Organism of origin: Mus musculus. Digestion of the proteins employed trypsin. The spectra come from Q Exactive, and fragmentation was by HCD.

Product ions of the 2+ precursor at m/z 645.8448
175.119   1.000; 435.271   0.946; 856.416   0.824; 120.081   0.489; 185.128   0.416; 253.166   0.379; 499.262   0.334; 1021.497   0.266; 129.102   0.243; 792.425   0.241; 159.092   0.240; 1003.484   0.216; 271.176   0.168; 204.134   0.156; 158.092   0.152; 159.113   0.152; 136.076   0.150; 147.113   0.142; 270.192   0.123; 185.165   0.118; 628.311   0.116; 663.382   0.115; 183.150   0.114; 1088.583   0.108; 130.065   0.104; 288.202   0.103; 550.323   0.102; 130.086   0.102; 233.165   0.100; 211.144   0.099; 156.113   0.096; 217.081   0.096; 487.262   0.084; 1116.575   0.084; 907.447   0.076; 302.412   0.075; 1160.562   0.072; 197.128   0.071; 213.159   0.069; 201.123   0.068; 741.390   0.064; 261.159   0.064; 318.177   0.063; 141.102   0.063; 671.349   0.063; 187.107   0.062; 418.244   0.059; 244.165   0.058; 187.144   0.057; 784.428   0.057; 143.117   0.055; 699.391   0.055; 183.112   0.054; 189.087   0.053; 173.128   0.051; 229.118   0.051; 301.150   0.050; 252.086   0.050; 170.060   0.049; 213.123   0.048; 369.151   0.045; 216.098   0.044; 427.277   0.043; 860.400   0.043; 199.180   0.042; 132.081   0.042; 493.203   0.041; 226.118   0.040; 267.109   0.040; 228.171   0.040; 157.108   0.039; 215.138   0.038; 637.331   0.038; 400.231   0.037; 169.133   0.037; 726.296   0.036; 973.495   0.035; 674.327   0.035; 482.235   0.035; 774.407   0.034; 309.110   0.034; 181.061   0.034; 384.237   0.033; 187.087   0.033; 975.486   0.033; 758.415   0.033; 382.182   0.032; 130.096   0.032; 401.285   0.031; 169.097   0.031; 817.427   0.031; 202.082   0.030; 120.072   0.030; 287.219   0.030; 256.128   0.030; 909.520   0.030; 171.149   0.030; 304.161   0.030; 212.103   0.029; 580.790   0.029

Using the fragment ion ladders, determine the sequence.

Precursor neutral mass is 1289.675 Da (m/z 645.8448, charge state 2+).

y series, reading in from the C-terminus, initial value water plus a proton (19.018):
y1 175.119: +156.101 = R
y2 288.202: +113.083 = L/I
y3 435.271: +147.069 = F
y5 663.382: +228.111 = perhaps D + L/I, or E + V, or M + P (order unknown)
y6 792.425: +129.043 = E
y7 907.447: +115.022 = D
y8 1021.497: +114.050 = N
The last y ion falls 269.19 short of MH+, which corresponds to perhaps L/I + R (order unknown)

b ladder from the N-terminus, baseline proton = 1.007:
b2 270.192: +269.185 = perhaps L/I + R (order unknown)
b3 384.237: +114.045 = N
b4 499.262: +115.025 = D
b5 628.311: +129.049 = E
b6 741.390: +113.079 = L/I
b7 856.416: +115.026 = D
b8 1003.484: +147.068 = F
b9 1116.575: +113.091 = L/I
(MH+ - H2O) less the final b ion: 156.10 = R

Together the steps give (269.185 Da)NDELDFLR, with each open stretch written as its mass. Each L may be isoleucine.

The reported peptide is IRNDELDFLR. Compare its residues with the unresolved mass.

Gap 269.185 -> IR (269.185)
Whole peptide: calculated 1289.673 Da, measured 1289.675.

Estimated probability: 0.99
Peak labels:
120.081 imm(F)
157.108 y1-H2O
158.092 y1-NH3
175.119 y1
201.123 LD-CO internal
229.118 LD internal
233.165 FL-CO internal
253.166 b2-NH3
261.159 FL internal
270.192 b2
271.176 y2-NH3
288.202 y2
384.237 b3
418.244 y3-NH3
435.271 y3
482.235 b4-NH3
499.262 b4
580.790 y9-NH3++
628.311 b5
637.331 precursor-NH3++
663.382 y5
741.390 b6
774.407 y6-H2O
792.425 y6
856.416 b7
907.447 y7
975.486 a8
1003.484 b8
1021.497 y8
1116.575 b9
1160.562 y9-NH3